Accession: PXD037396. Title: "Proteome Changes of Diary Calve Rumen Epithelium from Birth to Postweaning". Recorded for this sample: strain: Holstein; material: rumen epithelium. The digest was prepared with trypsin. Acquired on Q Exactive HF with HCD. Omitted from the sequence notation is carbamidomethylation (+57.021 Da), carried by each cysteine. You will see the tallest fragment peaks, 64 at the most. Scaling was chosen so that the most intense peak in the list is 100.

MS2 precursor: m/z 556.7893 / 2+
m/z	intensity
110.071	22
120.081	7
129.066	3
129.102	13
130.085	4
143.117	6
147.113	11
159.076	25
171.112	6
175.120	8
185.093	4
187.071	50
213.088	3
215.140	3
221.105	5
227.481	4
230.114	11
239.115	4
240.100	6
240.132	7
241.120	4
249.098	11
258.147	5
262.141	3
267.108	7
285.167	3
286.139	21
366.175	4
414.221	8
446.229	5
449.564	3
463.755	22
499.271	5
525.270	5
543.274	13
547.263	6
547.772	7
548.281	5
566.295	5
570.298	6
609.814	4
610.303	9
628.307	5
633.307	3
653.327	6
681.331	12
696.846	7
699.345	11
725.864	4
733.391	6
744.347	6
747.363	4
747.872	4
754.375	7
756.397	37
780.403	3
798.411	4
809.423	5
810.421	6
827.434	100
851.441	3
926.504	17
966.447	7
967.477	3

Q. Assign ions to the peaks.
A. y1 at 147.113, y2 at 262.141, y4 at 446.229, y5 at 543.274, y7 at 756.397, y8 at 827.434, y8^2 at 414.221, y9 at 926.504, y9^2 at 463.755, y10^2 at 499.271, b2 at 187.071, b3 at 286.139, b6 at 570.298, b9 at 851.441, y1-H2O at 129.102, y1-NH3 at 130.085, y5-H2O at 525.270, y8-H2O at 809.423, a2 at 159.076, a3 at 258.147, internal AG at 129.066, internal AV-CO at 143.117, internal AV at 171.112, internal PS at 185.093, internal AGR at 285.167

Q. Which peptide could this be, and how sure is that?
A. DAVAGRPPSDK
Chance of being right: 0.99

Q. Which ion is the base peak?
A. The peak at m/z 827.434 is the ion y8, which here means the last 8 residues (AGRPPSDK), charge 1+.

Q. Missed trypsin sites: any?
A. Missed sites: 0.

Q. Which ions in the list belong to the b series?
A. b2, b3, b6 and b9.